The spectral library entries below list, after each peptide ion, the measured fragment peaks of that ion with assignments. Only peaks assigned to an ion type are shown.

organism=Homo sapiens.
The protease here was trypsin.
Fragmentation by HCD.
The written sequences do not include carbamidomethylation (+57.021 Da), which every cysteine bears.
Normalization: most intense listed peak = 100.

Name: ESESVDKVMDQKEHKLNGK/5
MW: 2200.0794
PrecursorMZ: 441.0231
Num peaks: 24
102.055 50 a1
104.053 17 imm(M)
129.102 100 y1-H2O
130.086 11 y1-NH3
147.113 18 y1
187.107 11 y2-NH3
189.087 23 a2
199.071 35 b2-H2O
204.134 8 y2
217.082 14 b2
244.129 16 DK internal
318.177 10 y3
343.197 8 VDK internal
348.711 14 y6++
361.208 14 y9+++
431.261 16 y4
532.797 12 y9-NH3++
541.308 9 y9++
557.294 22 y14+++
590.315 9 y15+++
598.822 15 y10++
619.328 11 y16+++
664.342 17 y11++
713.876 15 y12++
Probability: 0.99

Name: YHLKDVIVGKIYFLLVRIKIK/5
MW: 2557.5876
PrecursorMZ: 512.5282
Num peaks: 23
110.073 11 imm(H)
120.082 14 imm(F)
129.104 100 y1-H2O
130.088 11 y1-NH3
136.077 62 imm(Y)
147.114 15 y1
273.138 13 a2
285.195 13 VGK internal
301.133 62 b2
378.710 13 b6++
398.280 22 IVGK internal
414.217 19 b3
491.866 15 y8++
564.049 35 y14+++
565.401 32 y9++
646.933 47 y10++
647.433 55 y10++ isotope
657.343 18 b5
703.476 25 y11++
703.978 26 y11++ isotope
756.411 31 b6
796.036 20 y13++
869.641 12 y7
Probability: 0.99

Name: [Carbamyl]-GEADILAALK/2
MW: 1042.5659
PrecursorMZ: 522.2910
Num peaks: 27
129.102 29 y1-H2O
130.086 23 y1-NH3
147.113 56 y1
159.076 39 AD-CO internal
185.128 17 LA internal
187.071 100 AD internal
201.123 41 DI-CO internal
202.082 10 a2
229.118 20 DI internal
230.077 97 b2
256.165 35 LAA internal
260.197 42 y2
298.213 12 ILA internal
300.155 27 ADI internal
301.114 20 b3
316.114 10 EAD internal
331.234 44 y3
342.202 20 DIL internal
369.250 18 ILAA internal
402.271 74 y4
413.239 45 ADIL internal
416.141 40 b4
515.355 84 y5
529.226 11 b5
628.439 53 y6
743.466 76 y7
814.503 65 y8
Probability: 0.99